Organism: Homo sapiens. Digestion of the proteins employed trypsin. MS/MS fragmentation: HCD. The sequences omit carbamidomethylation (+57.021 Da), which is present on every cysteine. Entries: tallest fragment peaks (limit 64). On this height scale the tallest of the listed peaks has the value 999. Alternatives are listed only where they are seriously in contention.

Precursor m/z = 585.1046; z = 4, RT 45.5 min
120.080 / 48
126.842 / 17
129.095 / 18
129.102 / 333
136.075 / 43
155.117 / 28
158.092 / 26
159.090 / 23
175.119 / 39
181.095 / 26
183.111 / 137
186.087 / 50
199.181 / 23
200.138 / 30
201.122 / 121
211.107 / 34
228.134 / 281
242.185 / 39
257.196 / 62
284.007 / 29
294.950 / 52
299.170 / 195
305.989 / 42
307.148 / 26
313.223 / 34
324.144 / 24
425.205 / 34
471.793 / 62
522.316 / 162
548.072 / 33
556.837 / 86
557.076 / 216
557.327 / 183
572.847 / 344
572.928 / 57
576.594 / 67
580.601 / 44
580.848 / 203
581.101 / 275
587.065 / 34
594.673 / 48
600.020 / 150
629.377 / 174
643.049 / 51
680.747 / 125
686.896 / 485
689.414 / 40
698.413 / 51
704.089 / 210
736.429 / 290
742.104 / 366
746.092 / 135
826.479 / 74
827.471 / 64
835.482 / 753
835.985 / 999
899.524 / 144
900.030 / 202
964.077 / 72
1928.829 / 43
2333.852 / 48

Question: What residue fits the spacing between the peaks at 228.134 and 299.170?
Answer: The observed gap, 71.036, agrees with the residue mass of alanine (A), 71.037.

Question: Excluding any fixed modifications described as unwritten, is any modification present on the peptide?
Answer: Yes. Modification list: deamidation on N10.

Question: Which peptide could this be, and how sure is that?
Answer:
#1 INALKKPTVN[+0.9840]LTTVLIGRTQR - 99%

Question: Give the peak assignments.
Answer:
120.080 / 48 ?
126.842 / 17 ?
129.095 / 18 ?
129.102 / 333 ?
136.075 / 43 ?
155.117 / 28 ?
158.092 / 26 y1-17
159.090 / 23 ?
175.119 / 39 y1
181.095 / 26 ?
183.111 / 137 int(TV-18)
186.087 / 50 int(NA)
199.181 / 23 ?
200.138 / 30 a2
201.122 / 121 int(TV)
211.107 / 34 b2-17
228.134 / 281 b2
242.185 / 39 int(LK)
257.196 / 62 int(KK)
284.007 / 29 ?
294.950 / 52 ?
299.170 / 195 b3
305.989 / 42 ?
307.148 / 26 ?
313.223 / 34 int(ALK)
324.144 / 24 ?
425.205 / 34 ?
471.793 / 62 y8^2
522.316 / 162 y9^2
548.072 / 33 ?
556.837 / 86 ?
557.076 / 216 ?
557.327 / 183 y15^3
572.847 / 344 y10^2
572.928 / 57 ?
576.594 / 67 ?
580.601 / 44 precursor-18^4
580.848 / 203 precursor-17^4
581.101 / 275 precursor-17^4 iso1
587.065 / 34 ?
594.673 / 48 ?
600.020 / 150 y16^3
629.377 / 174 y11^2
643.049 / 51 ?
680.747 / 125 ?
686.896 / 485 y12^2
689.414 / 40 b13-18^2
698.413 / 51 b13^2
704.089 / 210 y19^3
736.429 / 290 y13^2
742.104 / 366 y20^3
746.092 / 135 ?
826.479 / 74 y7-17
827.471 / 64 ?
835.482 / 753 y15^2
835.985 / 999 y15^2 iso1
899.524 / 144 y16^2
900.030 / 202 y16^2 iso1
964.077 / 72 ?
1928.829 / 43 ?
2333.852 / 48 ?

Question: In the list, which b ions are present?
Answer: b2, b3 and b13.

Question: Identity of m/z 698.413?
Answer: The signal at m/z 698.413 corresponds to b13^2, namely the first 13 residues (INALKKPTVNLTT), charge 2+.